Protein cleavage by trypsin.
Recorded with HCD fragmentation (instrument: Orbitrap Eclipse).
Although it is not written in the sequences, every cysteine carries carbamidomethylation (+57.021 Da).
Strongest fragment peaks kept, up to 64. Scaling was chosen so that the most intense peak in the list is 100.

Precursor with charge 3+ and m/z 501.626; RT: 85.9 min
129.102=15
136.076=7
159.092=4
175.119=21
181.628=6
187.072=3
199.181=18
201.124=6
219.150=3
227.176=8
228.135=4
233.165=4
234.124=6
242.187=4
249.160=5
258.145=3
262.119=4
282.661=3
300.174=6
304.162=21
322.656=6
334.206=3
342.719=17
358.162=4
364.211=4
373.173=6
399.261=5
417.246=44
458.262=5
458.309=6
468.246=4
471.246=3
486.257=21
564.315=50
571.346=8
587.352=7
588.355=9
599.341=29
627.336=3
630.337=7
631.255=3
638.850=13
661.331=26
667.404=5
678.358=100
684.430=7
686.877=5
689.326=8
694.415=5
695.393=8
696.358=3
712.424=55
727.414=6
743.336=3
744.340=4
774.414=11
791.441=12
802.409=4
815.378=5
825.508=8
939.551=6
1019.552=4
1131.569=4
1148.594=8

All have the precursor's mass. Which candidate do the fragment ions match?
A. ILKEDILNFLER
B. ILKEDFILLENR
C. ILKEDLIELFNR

Option A: ILKEDILNFLER.

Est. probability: 99%
Annotated peaks: {"175.119": "y1", "199.181": "a2", "227.176": "b2", "228.135": "LN internal", "234.124": "NF-CO internal", "242.187": "LK internal", "258.145": "KE internal", "262.119": "NF internal", "282.661": "y4++", "300.174": "b5++", "304.162": "y2", "358.162": "EDI internal", "373.173": "KED internal", "417.246": "y3", "471.246": "EDIL internal", "486.257": "LKED internal", "564.315": "y4", "571.346": "a5", "599.341": "b5", "630.337": "y10-NH3++", "638.850": "y10++", "661.331": "y5-NH3", "678.358": "y5", "684.430": "a6", "686.877": "y11-NH3++", "694.415": "b6-H2O", "695.393": "y11++", "712.424": "b6", "774.414": "y6-NH3", "791.441": "y6", "825.508": "b7", "939.551": "b8", "1019.552": "y8", "1131.569": "y9-NH3", "1148.594": "y9"}